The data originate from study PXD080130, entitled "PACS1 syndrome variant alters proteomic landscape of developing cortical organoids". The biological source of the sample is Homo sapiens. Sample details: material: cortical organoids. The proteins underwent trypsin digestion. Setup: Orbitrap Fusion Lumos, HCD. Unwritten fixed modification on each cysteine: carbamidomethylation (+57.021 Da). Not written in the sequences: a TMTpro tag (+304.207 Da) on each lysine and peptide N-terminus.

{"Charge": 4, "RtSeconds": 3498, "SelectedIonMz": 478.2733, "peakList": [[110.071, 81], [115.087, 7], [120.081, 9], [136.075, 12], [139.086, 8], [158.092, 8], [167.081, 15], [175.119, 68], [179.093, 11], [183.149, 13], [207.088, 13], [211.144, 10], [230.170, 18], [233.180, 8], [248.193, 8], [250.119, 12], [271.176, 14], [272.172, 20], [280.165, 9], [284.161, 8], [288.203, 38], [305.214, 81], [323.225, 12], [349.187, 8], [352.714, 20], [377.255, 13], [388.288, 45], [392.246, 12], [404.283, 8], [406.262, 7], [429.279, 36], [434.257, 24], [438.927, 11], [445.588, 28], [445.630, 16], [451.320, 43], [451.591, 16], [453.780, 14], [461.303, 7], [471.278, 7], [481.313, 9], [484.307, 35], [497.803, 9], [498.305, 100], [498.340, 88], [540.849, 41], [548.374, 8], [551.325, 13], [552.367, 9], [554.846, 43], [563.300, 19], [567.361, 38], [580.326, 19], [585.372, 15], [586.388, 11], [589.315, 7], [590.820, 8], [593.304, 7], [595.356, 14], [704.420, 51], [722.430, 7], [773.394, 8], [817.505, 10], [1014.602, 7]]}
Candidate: EEKIHS[Phospho]PIIR, probability 0.99
PTMs: phosphorylation on S6
Formula: C70[13C]14H143N18[15N]4O25P
Precursor mass error: -2.2 ppm
Matched intensity: 54%
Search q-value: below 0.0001
Protein: Bromodomain-containing protein 4 (BRD4, O60885)
Position in protein: 1112-1121
Taxon: Homo sapiens
Order taken from the database: H5-S6, P7-I8
Annotated peaks:
m/z 110.071: immonium H
m/z 158.092: y1-17
m/z 175.119: y1
m/z 183.149: int. PI-28
m/z 211.144: int. PI
m/z 271.176: y2-17
m/z 288.203: y2
m/z 305.214: whole tag
m/z 352.714: y6-98^2
m/z 406.262: a1
m/z 434.257: b1
m/z 453.780: p-98^4
m/z 481.313: y4-17
m/z 498.305: b3^2
m/z 498.340: y4
m/z 554.846: b4^2
m/z 563.300: b2
m/z 567.361: y5-98
m/z 704.420: y6-98
m/z 817.505: y7-98